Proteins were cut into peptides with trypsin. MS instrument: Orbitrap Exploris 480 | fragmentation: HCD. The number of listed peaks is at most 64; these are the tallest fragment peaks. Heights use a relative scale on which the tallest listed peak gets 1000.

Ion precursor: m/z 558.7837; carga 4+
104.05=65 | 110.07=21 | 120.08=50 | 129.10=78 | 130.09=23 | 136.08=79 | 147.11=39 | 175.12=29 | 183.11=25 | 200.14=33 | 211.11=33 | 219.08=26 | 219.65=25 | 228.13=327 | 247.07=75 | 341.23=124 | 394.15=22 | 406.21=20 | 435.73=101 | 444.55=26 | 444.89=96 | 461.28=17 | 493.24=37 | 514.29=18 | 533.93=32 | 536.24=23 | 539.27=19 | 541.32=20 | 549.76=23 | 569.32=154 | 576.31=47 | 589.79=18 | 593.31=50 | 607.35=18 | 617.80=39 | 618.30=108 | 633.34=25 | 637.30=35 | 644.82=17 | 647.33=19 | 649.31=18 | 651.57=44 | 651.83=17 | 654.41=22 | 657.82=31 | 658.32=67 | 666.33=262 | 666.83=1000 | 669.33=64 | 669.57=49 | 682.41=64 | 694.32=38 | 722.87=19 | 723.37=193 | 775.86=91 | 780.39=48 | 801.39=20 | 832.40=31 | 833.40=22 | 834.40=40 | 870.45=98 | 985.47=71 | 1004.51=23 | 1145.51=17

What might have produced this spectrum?
RAIPMIYNKMDHEVQGAMK, probability 99%

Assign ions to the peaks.
Imm-M (104.05), Imm-H (110.07), y1-H2O (129.10), y1-NH3 (130.09), Imm-Y (136.08), y1 (147.11), b4^2+ (219.65), b3 (341.23), y4 (406.21), b13^3+ (533.93), a5 (541.32), b5 (569.32), y6 (633.34), y11^2+ (637.30), a6 (654.41), b6 (682.41), y12^2+ (694.32), y13^2+ (775.86), y14^2+ (832.40), y10 (1145.51)
Probably co-isolated: MDFFDRTGK, 2+, precursor 558.76. Ions: b2 (247.07), b3 (394.15), y4 (461.28), y5 (576.31), y6 (723.37), y7 (870.45), y8 (985.47)